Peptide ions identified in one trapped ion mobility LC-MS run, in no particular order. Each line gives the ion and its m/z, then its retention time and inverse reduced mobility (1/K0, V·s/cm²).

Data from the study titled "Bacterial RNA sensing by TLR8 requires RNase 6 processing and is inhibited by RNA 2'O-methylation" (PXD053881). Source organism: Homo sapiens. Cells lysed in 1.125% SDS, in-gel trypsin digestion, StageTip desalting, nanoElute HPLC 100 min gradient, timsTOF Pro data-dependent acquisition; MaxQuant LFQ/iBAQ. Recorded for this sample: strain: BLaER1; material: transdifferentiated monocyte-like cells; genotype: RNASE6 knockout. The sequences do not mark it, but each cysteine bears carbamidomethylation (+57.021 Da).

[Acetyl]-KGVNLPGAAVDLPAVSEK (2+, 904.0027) RT 68.2 min; 1/K0 = 1.112
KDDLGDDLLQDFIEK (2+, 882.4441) RT 84.4 min; 1/K0 = 1.099
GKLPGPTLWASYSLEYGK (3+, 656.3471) RT 73.1 min; 1/K0 = 0.881
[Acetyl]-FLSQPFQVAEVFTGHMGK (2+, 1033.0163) RT 94.5 min; 1/K0 = 1.225
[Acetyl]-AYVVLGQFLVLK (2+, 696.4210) RT 92.4 min; 1/K0 = 1.025
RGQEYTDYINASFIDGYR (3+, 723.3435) RT 71.4 min; 1/K0 = 0.954
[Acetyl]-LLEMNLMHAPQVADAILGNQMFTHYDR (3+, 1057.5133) RT 92.2 min; 1/K0 = 1.254
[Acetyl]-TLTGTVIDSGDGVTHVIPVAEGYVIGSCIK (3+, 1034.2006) RT 86.8 min; 1/K0 = 1.265
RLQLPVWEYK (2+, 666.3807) RT 61.7 min; 1/K0 = 0.972
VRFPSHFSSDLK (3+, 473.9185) RT 34.5 min; 1/K0 = 0.818
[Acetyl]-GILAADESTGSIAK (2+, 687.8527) RT 42.6 min; 1/K0 = 1.000
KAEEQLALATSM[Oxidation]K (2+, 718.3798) RT 18.3 min; 1/K0 = 0.996
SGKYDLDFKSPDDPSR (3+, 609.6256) RT 33.7 min; 1/K0 = 0.868
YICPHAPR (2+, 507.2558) RT 10.6 min; 1/K0 = 0.868
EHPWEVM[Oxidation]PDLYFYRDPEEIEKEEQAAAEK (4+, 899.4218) RT 75.5 min; 1/K0 = 1.026
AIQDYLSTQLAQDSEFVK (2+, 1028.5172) RT 82.1 min; 1/K0 = 1.272
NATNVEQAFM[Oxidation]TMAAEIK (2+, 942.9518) RT 84.9 min; 1/K0 = 1.158
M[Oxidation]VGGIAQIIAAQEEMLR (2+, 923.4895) RT 86.9 min; 1/K0 = 1.130
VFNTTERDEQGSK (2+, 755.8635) RT 7.4 min; 1/K0 = 1.020
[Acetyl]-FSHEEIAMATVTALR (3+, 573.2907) RT 75.8 min; 1/K0 = 0.869
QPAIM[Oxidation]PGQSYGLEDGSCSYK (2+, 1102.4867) RT 47.3 min; 1/K0 = 1.197
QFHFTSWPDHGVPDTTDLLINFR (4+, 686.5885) RT 85.3 min; 1/K0 = 0.867
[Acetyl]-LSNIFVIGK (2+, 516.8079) RT 79.5 min; 1/K0 = 0.845
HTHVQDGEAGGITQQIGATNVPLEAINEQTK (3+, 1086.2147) RT 63.9 min; 1/K0 = 1.070